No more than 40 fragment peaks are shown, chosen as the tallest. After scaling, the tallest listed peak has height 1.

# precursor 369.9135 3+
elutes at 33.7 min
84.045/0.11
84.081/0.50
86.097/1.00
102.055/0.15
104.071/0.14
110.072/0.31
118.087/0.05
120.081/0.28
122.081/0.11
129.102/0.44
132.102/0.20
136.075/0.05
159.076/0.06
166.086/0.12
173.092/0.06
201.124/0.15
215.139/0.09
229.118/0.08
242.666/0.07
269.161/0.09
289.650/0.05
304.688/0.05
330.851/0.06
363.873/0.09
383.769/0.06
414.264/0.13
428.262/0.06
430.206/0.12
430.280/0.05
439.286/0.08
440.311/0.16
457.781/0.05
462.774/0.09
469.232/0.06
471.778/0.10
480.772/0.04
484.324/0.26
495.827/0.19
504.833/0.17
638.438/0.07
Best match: VELKKLKHL
Confidence: secure, 99%
Modified residues: none; Error: +1.0 ppm; Cleavages seen: 6 of 8; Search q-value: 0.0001; Source protein: BAG family molecular chaperone regulator 1 (BAG1, Q99933); Position in protein: 228-236; Taxon: Homo sapiens; Order taken from the database: K5-K7
Labelled peaks:
84.045/0.11 (imm E-H2O)
84.081/0.50 (imm K-NH3)
86.097/1.00 (imm L/I)
102.055/0.15 (imm E)
104.071/0.14 (none)
110.072/0.31 (imm H)
118.087/0.05 (none)
120.081/0.28 (none)
122.081/0.11 (none)
129.102/0.44 (none)
132.102/0.20 (y1)
136.075/0.05 (none)
159.076/0.06 (none)
166.086/0.12 (none)
173.092/0.06 (none)
201.124/0.15 (a2)
215.139/0.09 (none)
229.118/0.08 (b2)
242.666/0.07 (none)
269.161/0.09 (y2)
289.650/0.05 (none)
304.688/0.05 (none)
330.851/0.06 (none)
363.873/0.09 (none)
383.769/0.06 (y6++)
414.264/0.13 (none)
428.262/0.06 (none)
430.206/0.12 (none)
430.280/0.05 (none)
439.286/0.08 (none)
440.311/0.16 (y7++)
457.781/0.05 (none)
462.774/0.09 (none)
469.232/0.06 (none)
471.778/0.10 (none)
480.772/0.04 (none)
484.324/0.26 (none)
495.827/0.19 (y8-H2O++)
504.833/0.17 (y8++)
638.438/0.07 (y5)

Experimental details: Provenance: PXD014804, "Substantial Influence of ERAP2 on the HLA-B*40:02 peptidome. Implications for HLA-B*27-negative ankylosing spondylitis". The sample derives from Homo sapiens. Experimental condition: strain: HMy2.C1R transfected with HLA-B*40:02; material: B lymphoblastoid cells; extract: HLA class I-bound peptides (W6/32 immunoaffinity, acid elution). Note that the peptides were measured with no protease digestion. The spectra come from Q Exactive, and fragmentation was by HCD.